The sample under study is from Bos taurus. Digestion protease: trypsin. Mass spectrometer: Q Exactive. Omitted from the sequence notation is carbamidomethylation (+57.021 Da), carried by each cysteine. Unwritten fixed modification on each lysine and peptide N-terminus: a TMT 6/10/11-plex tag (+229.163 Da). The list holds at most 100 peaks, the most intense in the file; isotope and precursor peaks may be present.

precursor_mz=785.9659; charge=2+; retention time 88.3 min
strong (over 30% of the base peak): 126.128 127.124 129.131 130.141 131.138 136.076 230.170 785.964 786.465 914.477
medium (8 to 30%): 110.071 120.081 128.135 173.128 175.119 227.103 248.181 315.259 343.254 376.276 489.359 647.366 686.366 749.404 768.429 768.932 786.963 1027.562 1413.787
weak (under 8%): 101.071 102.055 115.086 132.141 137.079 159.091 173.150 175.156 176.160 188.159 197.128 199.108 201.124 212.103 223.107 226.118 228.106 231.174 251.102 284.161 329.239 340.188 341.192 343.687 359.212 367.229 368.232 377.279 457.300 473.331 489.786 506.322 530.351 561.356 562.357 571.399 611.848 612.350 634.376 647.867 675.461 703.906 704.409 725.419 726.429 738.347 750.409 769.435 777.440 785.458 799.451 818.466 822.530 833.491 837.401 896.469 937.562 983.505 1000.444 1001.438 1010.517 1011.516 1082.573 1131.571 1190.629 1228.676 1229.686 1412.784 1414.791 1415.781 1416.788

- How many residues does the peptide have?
  9 residues in total.

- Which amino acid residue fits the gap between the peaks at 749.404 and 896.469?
  A residue mass of 147.068, that of phenylalanine (F), matches the observed gap of 147.065.

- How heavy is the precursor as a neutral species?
  1569.917 Da, from (m/z − 1.00728) × 2.

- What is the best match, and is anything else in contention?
  #1 LYQDFSVLK, probability 99%

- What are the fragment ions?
  131.138: reporter, 129.131: reporter, 785.964: p^2, 127.124: reporter, 126.128: reporter, 230.170: intact tag, 786.465: p^2 13C, 130.141: reporter, 136.076: Imm-Y, 376.276: y1, 128.135: reporter, 786.963: p^2 13C2, 343.254: b1, 749.404: b4, 120.081: Imm-F, 315.259: a1, 489.359: y2, 231.174: intact tag 13C, 571.399: y3-NH3, 822.530: y5, 983.505: b6, 506.322: b2, 137.079: Imm-Y 13C, 132.141: reporter 13C, 377.279: y1 13C, 750.409: b4 13C, 675.461: y4, 634.376: b3, 1228.676: y8, 101.071: Imm-Q, 1082.573: b7, 1229.686: y8 13C, 896.469: b5, 937.562: y6

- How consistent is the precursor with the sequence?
  The mass error is 0.0 ppm, as the calculated m/z is 785.9659.

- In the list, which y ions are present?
  y1, y2, y4, y5, y6 and y8.

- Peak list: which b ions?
  b1, b2, b3, b4, b5, b6 and b7.

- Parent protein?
  Factor XIIa inhibitor (P50448), residues 127 to 135 (not unique: other genes encoding it, 1).